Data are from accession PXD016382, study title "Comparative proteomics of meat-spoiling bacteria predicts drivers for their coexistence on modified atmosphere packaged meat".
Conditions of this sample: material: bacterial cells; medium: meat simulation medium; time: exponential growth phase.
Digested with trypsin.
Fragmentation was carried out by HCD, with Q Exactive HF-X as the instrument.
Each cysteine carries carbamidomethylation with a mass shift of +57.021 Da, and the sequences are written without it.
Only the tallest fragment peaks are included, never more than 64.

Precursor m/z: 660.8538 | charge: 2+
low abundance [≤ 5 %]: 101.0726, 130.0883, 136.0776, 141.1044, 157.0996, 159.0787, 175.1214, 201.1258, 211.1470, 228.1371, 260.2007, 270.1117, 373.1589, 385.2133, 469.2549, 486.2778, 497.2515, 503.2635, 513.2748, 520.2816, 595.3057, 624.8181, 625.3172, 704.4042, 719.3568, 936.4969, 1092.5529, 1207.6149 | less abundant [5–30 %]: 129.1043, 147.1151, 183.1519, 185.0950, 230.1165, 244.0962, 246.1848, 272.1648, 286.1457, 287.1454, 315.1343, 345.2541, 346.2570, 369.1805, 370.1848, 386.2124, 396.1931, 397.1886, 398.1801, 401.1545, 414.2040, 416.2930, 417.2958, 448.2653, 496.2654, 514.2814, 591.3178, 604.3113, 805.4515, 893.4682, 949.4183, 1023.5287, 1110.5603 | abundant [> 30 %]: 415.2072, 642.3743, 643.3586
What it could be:
* IPSSMTIANGTTK	99%
Modifications: none
Theoretical neutral mass: 1319.6755 Da
Precursor mass error: +13.3 ppm
Intensity explained: 19%
Backbone bonds with an ion: 9 of 12
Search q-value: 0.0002
Stretches of unproven order: N9-T12
Ion assignments:
  604.3113 y12(2+)
  129.1043 y1-18
  147.1151 y1
  1110.5603 y11
  805.4515 y8
  591.3178 y6
  1023.5287 y10
  183.1519 a2
  595.3057 y12-18(2+)
  211.1470 b2
  385.2133 b4
  704.4042 y7
  1207.6149 y12
  130.0883 y1-17
  503.2635 y10-18(2+)
  1092.5529 y11-18
  936.4969 y9
  520.2816 y5